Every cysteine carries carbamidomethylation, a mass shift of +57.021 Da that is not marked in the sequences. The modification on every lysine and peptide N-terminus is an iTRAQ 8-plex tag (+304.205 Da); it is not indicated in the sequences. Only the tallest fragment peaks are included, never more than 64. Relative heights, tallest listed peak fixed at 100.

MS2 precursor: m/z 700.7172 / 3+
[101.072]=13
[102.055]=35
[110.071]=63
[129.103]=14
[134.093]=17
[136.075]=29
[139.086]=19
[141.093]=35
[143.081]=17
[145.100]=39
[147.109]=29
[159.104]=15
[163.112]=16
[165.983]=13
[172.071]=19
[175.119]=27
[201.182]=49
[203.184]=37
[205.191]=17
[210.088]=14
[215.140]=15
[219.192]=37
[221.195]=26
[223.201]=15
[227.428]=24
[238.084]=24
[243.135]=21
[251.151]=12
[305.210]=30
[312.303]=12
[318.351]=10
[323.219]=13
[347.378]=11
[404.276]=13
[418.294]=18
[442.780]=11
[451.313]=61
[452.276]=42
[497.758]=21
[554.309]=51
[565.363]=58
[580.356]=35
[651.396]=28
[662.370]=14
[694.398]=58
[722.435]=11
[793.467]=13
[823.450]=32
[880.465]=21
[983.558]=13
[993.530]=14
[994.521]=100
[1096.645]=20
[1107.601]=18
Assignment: FLEEGNLEAAAAEK
Est. probability: 99%
Modifications: only the fixed ones | Formula: C79[13C]14H150N22[15N]2O30 | Theoretical neutral mass: 2099.1360 Da | Precursor mass error: -3.0 ppm | Residues whose order the peaks leave open: E8-A9
Annotation:
- y1, 451.313
- y2, 580.356
- y3, 651.396
- y4, 722.435
- y5, 793.467
- b1, 452.276
- b2, 565.363
- b3, 694.398
- b4, 823.450
- b5, 880.465
- b6, 994.521
- b7, 1107.601
- imm(E), 102.055
- intact tag, 305.210

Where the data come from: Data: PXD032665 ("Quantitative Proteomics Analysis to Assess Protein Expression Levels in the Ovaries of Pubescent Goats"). The sample was taken from Capra hircus. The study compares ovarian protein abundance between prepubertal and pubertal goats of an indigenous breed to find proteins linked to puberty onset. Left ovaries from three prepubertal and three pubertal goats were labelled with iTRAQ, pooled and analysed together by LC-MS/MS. Protein digestion was performed with trypsin. Instrument: Q Exactive HF.